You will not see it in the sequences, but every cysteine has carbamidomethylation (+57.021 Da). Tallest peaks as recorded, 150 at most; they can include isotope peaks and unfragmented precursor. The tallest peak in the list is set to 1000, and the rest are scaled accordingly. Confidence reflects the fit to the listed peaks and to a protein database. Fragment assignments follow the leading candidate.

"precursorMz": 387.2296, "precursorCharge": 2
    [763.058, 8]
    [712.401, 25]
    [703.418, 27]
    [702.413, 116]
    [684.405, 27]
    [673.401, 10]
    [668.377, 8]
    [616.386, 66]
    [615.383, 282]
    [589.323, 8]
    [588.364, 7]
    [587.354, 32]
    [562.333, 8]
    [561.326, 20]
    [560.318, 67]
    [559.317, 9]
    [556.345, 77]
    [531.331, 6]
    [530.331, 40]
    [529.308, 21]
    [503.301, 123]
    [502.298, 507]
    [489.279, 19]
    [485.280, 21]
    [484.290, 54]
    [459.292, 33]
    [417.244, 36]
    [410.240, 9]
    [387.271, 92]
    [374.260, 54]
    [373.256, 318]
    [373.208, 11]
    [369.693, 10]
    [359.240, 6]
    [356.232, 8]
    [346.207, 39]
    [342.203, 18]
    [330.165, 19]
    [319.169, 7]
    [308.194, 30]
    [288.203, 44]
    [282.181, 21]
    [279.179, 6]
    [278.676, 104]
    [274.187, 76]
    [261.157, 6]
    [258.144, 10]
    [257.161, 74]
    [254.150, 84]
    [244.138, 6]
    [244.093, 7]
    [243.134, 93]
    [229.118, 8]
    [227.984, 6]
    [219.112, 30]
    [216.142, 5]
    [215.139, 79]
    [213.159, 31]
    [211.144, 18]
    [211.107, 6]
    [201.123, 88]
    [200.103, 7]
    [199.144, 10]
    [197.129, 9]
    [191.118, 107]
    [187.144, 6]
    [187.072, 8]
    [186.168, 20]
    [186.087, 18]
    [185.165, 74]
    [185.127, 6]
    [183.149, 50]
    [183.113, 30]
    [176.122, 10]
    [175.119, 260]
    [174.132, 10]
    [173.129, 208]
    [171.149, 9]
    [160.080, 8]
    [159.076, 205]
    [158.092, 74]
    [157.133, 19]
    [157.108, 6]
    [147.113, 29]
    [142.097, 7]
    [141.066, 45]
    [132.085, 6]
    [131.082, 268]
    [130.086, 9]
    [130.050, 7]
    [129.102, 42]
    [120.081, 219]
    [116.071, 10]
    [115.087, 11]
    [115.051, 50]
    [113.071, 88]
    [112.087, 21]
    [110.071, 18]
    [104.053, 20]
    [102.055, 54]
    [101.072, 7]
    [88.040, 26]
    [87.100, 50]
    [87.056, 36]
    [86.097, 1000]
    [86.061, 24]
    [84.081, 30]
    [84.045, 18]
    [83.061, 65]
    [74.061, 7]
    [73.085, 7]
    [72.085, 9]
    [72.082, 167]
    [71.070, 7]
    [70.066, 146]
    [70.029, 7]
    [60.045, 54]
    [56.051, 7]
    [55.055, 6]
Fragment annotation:
immonium S: 60.045
immonium V: 72.082
immonium V 13C: 73.085
immonium E-18: 84.045
immonium L/I: 86.097
immonium L/I 13C: 87.100
immonium E: 102.055
immonium R-17: 112.087
a2: 131.082
a2 13C: 132.085
b2-18: 141.066
y1-18: 157.108
y1-17: 158.092
b2: 159.076
b2 13C: 160.080
int VV-28: 171.149
int SL-28: 173.129
int SL-28 13C: 174.132
y1: 175.119
y1 13C: 176.122
int SL-18: 183.113
int VV: 199.144
int SL: 201.123
int EV-18: 211.107
int LE-28: 215.139
int LE-28 13C: 216.142
int EV: 229.118
int LE: 243.134
int LE 13C: 244.138
b3-18: 254.150
y2-17: 257.161
y2: 274.187
y5^2: 308.194
int SLE: 330.165
int LEV: 342.203
y3-17: 356.232
y3: 373.256
y3 13C: 374.260
y4-18: 484.290
y4: 502.298
y4 13C: 503.301
y5: 615.383
y5 13C: 616.386
y6-18: 684.405
y6: 702.413
y6 13C: 703.418
Match: ASLEVVR, 99%
Modifications: none
Molecular formula: C33H60N10O11
Precursor error: +0.4 ppm
Bonds covered: 6 of 6
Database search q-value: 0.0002
Source protein: Alkyl hydroperoxide reductase AhpD (ahpD, Q1DC08)
Protein positions: 2-8
Measured neutral mass: 772.445 Da
Order not fixed by the main ion series: none

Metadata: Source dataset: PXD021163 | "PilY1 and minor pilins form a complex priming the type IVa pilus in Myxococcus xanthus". The sample originates from Myxococcus xanthus DK 1622. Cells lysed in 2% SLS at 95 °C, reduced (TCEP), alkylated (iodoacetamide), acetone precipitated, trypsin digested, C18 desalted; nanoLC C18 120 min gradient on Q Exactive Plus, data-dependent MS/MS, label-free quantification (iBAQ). Sample conditions: strain: DK1622 derivative. Enzyme used for proteolysis: trypsin.